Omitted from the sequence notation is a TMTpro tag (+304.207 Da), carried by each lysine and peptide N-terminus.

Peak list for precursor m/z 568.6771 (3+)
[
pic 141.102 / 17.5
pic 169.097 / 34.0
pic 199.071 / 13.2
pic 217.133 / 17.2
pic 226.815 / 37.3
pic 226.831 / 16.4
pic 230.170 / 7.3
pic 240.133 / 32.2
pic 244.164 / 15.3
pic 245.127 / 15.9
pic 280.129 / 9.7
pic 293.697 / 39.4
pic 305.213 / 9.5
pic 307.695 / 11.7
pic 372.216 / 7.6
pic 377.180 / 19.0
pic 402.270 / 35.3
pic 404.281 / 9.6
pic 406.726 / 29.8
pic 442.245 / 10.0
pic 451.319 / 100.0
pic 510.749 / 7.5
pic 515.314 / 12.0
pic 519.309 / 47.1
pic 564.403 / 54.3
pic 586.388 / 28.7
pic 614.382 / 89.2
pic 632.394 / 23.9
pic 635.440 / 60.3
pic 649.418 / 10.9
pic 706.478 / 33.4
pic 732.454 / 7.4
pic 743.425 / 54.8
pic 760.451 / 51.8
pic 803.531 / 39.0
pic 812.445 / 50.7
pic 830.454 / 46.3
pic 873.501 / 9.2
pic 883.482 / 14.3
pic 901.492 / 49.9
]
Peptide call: D(-h2o)LVESAPAALK (0.85)
Modifications: dehydration on D1 | Chemical formula: C65[13C]14H132N14[15N]4O22 | Theoretical neutral mass: 1703.0115 Da | Precursor error: -1.2 ppm | Bonds covered: 9 of 10
Interpreted peaks:
[
pic 141.102 / 17.5 [internal AP-CO]
pic 169.097 / 34.0 [internal AP]
pic 199.071 / 13.2 [none]
pic 217.133 / 17.2 [none]
pic 226.815 / 37.3 [none]
pic 226.831 / 16.4 [none]
pic 230.170 / 7.3 [none]
pic 240.133 / 32.2 [internal APA]
pic 244.164 / 15.3 [none]
pic 245.127 / 15.9 [none]
pic 280.129 / 9.7 [none]
pic 293.697 / 39.4 [none]
pic 305.213 / 9.5 [cleaved tag]
pic 307.695 / 11.7 [none]
pic 372.216 / 7.6 [none]
pic 377.180 / 19.0 [none]
pic 402.270 / 35.3 [y5++]
pic 404.281 / 9.6 [none]
pic 406.726 / 29.8 [none]
pic 442.245 / 10.0 [none]
pic 451.319 / 100.0 [y1]
pic 510.749 / 7.5 [none]
pic 515.314 / 12.0 [b2]
pic 519.309 / 47.1 [none]
pic 564.403 / 54.3 [y2]
pic 586.388 / 28.7 [a3]
pic 614.382 / 89.2 [b3]
pic 632.394 / 23.9 [none]
pic 635.440 / 60.3 [y3]
pic 649.418 / 10.9 [none]
pic 706.478 / 33.4 [y4]
pic 732.454 / 7.4 [none]
pic 743.425 / 54.8 [b4]
pic 760.451 / 51.8 [none]
pic 803.531 / 39.0 [y5]
pic 812.445 / 50.7 [b5-H2O]
pic 830.454 / 46.3 [b5]
pic 873.501 / 9.2 [a6]
pic 883.482 / 14.3 [b6-H2O]
pic 901.492 / 49.9 [b6]
]

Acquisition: Enzymatic digestion was performed using trypsin. Instrument for these spectra: Orbitrap Fusion Lumos.